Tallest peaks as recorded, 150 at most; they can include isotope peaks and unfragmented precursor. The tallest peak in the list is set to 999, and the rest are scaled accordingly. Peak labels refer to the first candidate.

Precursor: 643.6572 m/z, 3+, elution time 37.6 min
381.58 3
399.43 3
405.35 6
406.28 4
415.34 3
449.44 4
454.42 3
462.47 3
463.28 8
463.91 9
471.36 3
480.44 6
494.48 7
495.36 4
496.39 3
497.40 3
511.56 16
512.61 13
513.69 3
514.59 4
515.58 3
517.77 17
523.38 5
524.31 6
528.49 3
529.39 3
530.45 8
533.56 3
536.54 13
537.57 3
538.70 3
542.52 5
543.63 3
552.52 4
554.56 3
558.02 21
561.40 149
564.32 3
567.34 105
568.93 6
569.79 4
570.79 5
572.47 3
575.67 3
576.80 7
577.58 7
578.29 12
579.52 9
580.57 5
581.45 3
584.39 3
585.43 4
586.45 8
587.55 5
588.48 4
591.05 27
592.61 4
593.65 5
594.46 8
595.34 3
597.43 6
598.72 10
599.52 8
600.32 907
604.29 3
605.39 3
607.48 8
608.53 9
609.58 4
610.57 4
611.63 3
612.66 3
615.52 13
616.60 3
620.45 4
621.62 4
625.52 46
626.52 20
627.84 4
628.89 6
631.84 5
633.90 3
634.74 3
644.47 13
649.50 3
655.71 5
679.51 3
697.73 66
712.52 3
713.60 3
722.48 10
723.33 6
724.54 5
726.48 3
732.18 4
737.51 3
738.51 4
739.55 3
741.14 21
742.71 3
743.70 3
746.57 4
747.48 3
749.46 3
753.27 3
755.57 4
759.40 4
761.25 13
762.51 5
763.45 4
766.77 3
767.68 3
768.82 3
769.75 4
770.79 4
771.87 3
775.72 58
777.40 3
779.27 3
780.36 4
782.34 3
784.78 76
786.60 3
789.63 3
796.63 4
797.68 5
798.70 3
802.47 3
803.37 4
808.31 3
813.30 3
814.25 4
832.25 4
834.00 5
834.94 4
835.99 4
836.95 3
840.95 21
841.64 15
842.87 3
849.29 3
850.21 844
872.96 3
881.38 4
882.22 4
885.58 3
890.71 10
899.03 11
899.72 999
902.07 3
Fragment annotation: b15-NH3+++ or b15-H2O+++ = 561.40; b10-H2O++ or b15+++ = 567.34; b16+++ = 600.32; b12++ = 697.73; b13++ = 741.14; b14++ = 784.78; b15-H2O++ = 840.95; b15++ = 850.21; b16++ = 899.72
Possible sequences:
1. KGETKAFYPEEISSMVL (probable, 90%)
Mods: none | Chemical formula: C87H137N19O28S | Precursor mass error: -5.4 ppm | Matched intensity: 79% | Cleavages seen: 5 of 16 | Protein match: Heat shock 70 kDa protein 1A (HSPA1A, P0DMV8) | Protein positions: 108-124 | Species: Homo sapiens | Precursor neutral mass: 1927.950 Da | Residues whose order the peaks leave open: K1-I12

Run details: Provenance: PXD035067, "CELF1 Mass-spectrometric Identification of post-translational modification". The sample originates from Homo sapiens. Sample details: strain: MCF-10A; material: cells, GFP-CELF1 immunoprecipitate gel band; genotype: overexpression of GFP-tagged wild-type CELF1; extract: chymotrypsin digest. Protease for the digest: chymotrypsin. Note that the data were acquired on Orbitrap Fusion Lumos with CID fragmentation. Fragments were measured at unit resolution, so match them within 0.5 m/z.